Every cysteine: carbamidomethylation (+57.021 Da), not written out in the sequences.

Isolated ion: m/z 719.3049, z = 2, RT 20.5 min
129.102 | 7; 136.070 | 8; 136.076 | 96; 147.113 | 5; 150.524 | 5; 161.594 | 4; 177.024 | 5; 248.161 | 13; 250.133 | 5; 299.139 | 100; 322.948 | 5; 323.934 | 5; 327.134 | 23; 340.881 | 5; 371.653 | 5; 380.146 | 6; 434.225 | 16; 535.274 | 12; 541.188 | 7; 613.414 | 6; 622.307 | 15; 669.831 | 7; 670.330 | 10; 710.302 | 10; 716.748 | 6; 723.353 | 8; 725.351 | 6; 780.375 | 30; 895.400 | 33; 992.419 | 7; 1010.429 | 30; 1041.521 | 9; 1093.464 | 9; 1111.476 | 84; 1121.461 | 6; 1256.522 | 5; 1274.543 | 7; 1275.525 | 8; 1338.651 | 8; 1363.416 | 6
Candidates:
1. YYTDDGTSTGETK, probability 99%
Modified residues: none
Chemical formula: C60H88N14O27
Organism: Flavobacterium johnsoniae
Neutral mass: 1436.595 Da
Stretches of unproven order: G10-E11
Fragment matches:
129.102 | 7 (y1-H2O); 136.070 | 8 (unassigned); 136.076 | 96 (Y immonium); 147.113 | 5 (y1); 150.524 | 5 (unassigned); 161.594 | 4 (unassigned); 177.024 | 5 (unassigned); 248.161 | 13 (y2); 250.133 | 5 (unassigned); 299.139 | 100 (a2); 322.948 | 5 (unassigned); 323.934 | 5 (unassigned); 327.134 | 23 (b2); 340.881 | 5 (unassigned); 371.653 | 5 (unassigned); 380.146 | 6 (int YTD); 434.225 | 16 (y4); 535.274 | 12 (y5); 541.188 | 7 (unassigned); 613.414 | 6 (unassigned); 622.307 | 15 (y6); 669.831 | 7 (unassigned); 670.330 | 10 (unassigned); 710.302 | 10 (prec-H2O 2+); 716.748 | 6 (unassigned); 723.353 | 8 (y7); 725.351 | 6 (unassigned); 780.375 | 30 (y8); 895.400 | 33 (y9); 992.419 | 7 (y10-H2O); 1010.429 | 30 (y10); 1041.521 | 9 (unassigned); 1093.464 | 9 (y11-H2O); 1111.476 | 84 (y11); 1121.461 | 6 (unassigned); 1256.522 | 5 (y12-H2O); 1274.543 | 7 (y12); 1275.525 | 8 (unassigned); 1338.651 | 8 (unassigned); 1363.416 | 6 (unassigned)

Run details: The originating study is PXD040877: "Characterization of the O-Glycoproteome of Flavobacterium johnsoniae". Sample organism: Flavobacterium johnsoniae UW101. Sample conditions: strain: UW101; extract: SDS-PAGE gel bands, trypsin digest. Proteins were digested with trypsin. Run on Orbitrap Fusion Lumos.